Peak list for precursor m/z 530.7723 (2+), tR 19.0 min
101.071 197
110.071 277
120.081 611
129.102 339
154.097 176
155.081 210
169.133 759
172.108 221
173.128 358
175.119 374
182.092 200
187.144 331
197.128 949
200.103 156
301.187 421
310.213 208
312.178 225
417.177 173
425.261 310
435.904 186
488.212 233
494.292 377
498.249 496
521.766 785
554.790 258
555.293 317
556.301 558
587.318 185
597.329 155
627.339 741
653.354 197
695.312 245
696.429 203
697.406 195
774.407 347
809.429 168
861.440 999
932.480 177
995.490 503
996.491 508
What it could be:
#1 QASFAMIHR, near certain
Modified residues: none
Explained intensity: 46%
Backbone bonds with an ion: 8 of 8
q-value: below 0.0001
Organism: Akkermansia muciniphila
Observed mass: 1059.530 Da
Residues the ladder does not order: none
Matched peaks:
101.071 197 a1
110.071 277 Imm-H
120.081 611 Imm-F
129.102 339 ?
154.097 176 ?
155.081 210 ?
169.133 759 ?
172.108 221 a2
173.128 358 ?
175.119 374 y1
182.092 200 b2-18
187.144 331 ?
197.128 949 ?
200.103 156 b2
301.187 421 ?
310.213 208 ?
312.178 225 y2
417.177 173 b4-17
425.261 310 y3
435.904 186 ?
488.212 233 b5-17
494.292 377 ?
498.249 496 ?
521.766 785 precursor-18^2+
554.790 258 ?
555.293 317 ?
556.301 558 y4
587.318 185 ?
597.329 155 ?
627.339 741 y5
653.354 197 ?
695.312 245 ?
696.429 203 ?
697.406 195 ?
774.407 347 y6
809.429 168 ?
861.440 999 y7
932.480 177 y8
995.490 503 ?
996.491 508 ?

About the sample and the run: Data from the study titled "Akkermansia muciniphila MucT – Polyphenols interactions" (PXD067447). The sample analysed here came from Akkermansia muciniphila ATCC BAA-835. The sample: strain: MucT (ATCC BAA-835); material: cells; medium: basal medium; treatment: vehicle control; time: 21 h. The sample was digested using trypsin. Acquisition details: instrument Orbitrap Exploris 480, fragmentation HCD.